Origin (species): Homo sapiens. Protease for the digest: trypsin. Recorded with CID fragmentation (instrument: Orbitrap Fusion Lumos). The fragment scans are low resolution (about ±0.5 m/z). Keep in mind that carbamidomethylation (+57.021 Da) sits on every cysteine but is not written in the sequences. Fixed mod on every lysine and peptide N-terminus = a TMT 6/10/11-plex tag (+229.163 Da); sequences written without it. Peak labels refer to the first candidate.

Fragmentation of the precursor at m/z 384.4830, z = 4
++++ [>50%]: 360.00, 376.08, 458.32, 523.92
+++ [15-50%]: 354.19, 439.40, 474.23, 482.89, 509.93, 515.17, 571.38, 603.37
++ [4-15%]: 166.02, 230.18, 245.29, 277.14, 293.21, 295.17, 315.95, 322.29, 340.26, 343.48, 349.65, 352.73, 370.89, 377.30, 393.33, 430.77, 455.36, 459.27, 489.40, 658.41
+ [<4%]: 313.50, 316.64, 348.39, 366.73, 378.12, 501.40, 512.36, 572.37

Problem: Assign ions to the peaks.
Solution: 245.29 is y(2)++, 293.21 is y(5)+++, 322.29 is y(6)+++, 349.65 is b(7)+++, 360.00 is y(7)+++, 370.89 is y(4)++, 439.40 is y(5)++, 455.36 is b(6)++, 458.32 is b(2), 459.27 is b(2) iso1, 482.89 is y(6)++, 489.40 is y(2), 523.92 is b(7)++, 571.38 is b(3), 572.37 is b(3) iso1, 658.41 is b(4)

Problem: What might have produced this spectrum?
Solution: LDLSHNHIK, secure

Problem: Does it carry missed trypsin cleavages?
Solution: No site was missed.

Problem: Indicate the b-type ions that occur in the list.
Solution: b2, b3, b4, b6 and b7.

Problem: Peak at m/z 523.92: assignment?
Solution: m/z 523.92 is b(7)++: the first 7 residues (LDLSHNH), charge 2+.

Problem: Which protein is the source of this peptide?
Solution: Leucine-rich repeat protein 1 (LRR1, Q96L50), residues 182 to 190.